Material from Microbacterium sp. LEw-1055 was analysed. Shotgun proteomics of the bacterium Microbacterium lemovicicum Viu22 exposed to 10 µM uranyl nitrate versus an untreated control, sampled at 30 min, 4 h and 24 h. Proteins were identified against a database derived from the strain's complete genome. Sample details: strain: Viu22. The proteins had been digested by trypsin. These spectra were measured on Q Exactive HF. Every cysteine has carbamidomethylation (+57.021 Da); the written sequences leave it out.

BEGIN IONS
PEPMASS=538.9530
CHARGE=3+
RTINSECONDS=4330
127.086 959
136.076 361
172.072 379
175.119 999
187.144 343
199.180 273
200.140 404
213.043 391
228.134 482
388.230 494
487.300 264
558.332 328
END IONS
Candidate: GNEITLTGEAAAVAAAR (0.90)
Mods: none
Elemental formula: C67H115N21O25
Calculated mass: 1613.8373 Da
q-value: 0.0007
Measured neutral mass: 1613.837 Da
Annotated peaks: 172.072: b2 | 175.119: y1 | 388.230: y4 | 487.300: y5 | 558.332: y6